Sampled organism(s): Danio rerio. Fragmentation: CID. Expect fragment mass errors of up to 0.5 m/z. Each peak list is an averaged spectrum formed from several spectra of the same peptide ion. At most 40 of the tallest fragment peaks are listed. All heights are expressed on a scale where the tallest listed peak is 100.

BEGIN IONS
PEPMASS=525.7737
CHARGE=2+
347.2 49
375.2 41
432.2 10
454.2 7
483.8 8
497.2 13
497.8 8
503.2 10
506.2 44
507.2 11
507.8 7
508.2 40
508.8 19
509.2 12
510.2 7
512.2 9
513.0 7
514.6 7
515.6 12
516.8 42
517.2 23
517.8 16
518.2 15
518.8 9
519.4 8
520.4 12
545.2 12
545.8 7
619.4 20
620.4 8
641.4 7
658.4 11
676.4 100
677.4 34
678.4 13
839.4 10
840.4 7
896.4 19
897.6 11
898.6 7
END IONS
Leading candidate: GPGYGLMSIR
Posterior probability: 99%
Close rivals: n/a
PTMs: none | Formula: C46H75N13O13S | Theoretical neutral mass: 1049.5328 Da | Order not fixed by the main ion series: M7-R10
Interpreted peaks: a4 at 347.2, y3 or b4 at 375.2, b5 at 432.2, y9++ at 497.2, y4 at 506.2, y4 isotope at 507.2, p-H2O++ at 516.8, b6 at 545.2, y5 at 619.4, y5 isotope at 620.4, y6 at 676.4, y6 isotope at 677.4, y7 at 839.4, y7 isotope at 840.4, y8 at 896.4, y8 isotope at 897.6